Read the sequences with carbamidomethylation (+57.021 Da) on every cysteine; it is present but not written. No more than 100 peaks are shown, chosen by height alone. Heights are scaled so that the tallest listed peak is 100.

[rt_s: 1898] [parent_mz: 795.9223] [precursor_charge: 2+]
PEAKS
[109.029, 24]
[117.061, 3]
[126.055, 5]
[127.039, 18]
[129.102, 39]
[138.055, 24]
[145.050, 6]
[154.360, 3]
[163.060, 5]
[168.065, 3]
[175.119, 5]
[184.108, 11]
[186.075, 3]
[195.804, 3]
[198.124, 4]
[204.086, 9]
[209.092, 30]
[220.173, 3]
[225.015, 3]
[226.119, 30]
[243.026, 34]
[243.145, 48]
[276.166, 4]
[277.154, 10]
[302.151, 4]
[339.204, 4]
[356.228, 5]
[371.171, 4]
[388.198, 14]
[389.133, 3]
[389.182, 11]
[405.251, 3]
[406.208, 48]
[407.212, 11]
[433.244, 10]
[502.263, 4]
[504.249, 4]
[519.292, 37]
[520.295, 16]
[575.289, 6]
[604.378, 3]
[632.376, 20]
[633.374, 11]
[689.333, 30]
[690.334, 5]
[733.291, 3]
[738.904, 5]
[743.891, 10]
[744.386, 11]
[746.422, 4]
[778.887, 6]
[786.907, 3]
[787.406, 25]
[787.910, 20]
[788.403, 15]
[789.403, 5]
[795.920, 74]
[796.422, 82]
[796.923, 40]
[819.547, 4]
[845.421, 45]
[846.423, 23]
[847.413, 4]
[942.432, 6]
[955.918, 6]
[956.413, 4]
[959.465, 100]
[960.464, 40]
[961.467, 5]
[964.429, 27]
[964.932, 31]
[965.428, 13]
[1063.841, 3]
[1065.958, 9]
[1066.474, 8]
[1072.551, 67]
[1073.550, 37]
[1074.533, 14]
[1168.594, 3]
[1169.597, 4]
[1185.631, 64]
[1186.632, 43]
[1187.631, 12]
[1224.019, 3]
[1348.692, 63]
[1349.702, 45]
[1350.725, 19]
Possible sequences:
- NKYLINGVNANNTR 99%
Calculated monoisotopic mass: 1589.8274 Da
Error: +1.7 ppm
Explained intensity: 71%
Protein's organism: Homo sapiens
Precursor neutral mass: 1589.830 Da
Ions assigned: y1 at 175.119, y2 at 276.166, y4 at 504.249, y5 at 575.289, y6 at 689.333, y8 at 845.421, y9 at 959.465, y10 at 1072.551, y11 at 1185.631, y12 at 1348.692, y13^2 at 738.904, b2 at 243.145, b3 at 406.208, b4 at 519.292, b5 at 632.376, b6 at 746.422, y9-17 at 942.432, b2-17 at 226.119, b3-18 at 388.198, b3-17 at 389.182, b4-17 at 502.263, a5 at 604.378, prec-17^2 at 787.406, prec^2 at 795.920, int(YL) at 277.154, int(KYL) at 405.251, b3 iso1 at 407.212, b4 iso1 at 520.295, b5 iso1 at 633.374, y6 iso1 at 690.334, prec-17^2 iso1 at 787.910, prec^2 iso1 at 796.422, prec^2 iso2 at 796.923, y8 iso1 at 846.423, y9 iso1 at 960.464, y9 iso2 at 961.467, y10 iso1 at 1073.550, y11 iso1 at 1186.632, y11 iso2 at 1187.631, y12 iso1 at 1349.702

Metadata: Source species: Homo sapiens. Experimental condition: extract: whole proteome; method: triplex SILAC (light/medium/heavy), basic reversed-phase fractionation, Q Exactive; silac mix: light lenalidomide 1 uM, medium lenalidomide 10 uM, heavy DMSO; fraction: 04. For digestion, trypsin was used. Fragmentation: HCD.